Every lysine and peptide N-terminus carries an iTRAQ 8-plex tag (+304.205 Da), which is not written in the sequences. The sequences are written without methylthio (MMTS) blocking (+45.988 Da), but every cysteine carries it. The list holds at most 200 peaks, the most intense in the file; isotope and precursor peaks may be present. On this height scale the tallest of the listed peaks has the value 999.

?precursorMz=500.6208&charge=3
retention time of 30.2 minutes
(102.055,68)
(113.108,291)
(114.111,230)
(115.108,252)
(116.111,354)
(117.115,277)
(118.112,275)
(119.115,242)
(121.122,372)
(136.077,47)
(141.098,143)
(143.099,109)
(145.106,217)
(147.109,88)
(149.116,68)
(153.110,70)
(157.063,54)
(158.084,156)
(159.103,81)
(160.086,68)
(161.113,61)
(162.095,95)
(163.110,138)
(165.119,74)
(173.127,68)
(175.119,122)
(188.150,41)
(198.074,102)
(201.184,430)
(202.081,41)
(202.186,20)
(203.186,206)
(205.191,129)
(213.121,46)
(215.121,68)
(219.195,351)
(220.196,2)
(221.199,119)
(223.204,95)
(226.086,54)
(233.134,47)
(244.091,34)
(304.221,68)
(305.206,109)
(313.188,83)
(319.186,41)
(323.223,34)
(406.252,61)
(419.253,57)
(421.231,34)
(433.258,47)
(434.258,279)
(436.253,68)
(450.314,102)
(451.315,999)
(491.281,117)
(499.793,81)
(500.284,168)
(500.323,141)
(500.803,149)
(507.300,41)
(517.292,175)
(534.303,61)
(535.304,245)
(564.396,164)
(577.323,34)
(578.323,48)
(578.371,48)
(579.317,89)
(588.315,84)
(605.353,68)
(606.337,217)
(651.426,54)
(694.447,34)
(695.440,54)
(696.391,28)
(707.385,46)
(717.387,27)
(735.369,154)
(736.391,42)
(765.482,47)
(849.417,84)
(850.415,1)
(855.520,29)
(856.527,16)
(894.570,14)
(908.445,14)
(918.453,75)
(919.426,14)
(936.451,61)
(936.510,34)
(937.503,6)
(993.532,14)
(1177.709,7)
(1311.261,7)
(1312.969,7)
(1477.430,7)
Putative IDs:
- ETAENSLK 99%
Formula: C50[13C]14H110N16[15N]2O22; Monoisotopic mass: 1498.8452 Da; Mass error: -3.1 ppm; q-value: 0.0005; Protein match: Heat shock protein 105 kDa (HSPH1, Q92598); Protein positions: 127-134; Measured neutral mass: 1498.841 Da; Order taken from the database: none
Fragment matches: 451.315 -> y1, 121.122 -> reporter ion, 116.111 -> reporter ion, 113.108 -> reporter ion, 434.258 -> b1, 117.115 -> reporter ion, 118.112 -> reporter ion, 115.108 -> reporter ion, 535.304 -> b2, 119.115 -> reporter ion, 114.111 -> reporter ion, 606.337 -> b3, 517.292 -> b2-H2O, 564.396 -> y2, 735.369 -> b4, 849.417 -> b5, 588.315 -> b3-H2O, 918.453 -> b6-H2O, 102.055 -> imm E, 936.451 -> b6, 406.252 -> a1, 651.426 -> y3, 765.482 -> y4, 707.385 -> a4, 507.300 -> a2, 919.426 -> b6-NH3, 850.415 -> b5 isotope

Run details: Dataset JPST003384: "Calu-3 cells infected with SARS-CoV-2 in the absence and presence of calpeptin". Sample from Homo sapiens. Sample details: strain: Calu-3; material: cells. The peptides result from digestion with trypsin. Instrument: TripleTOF 5600.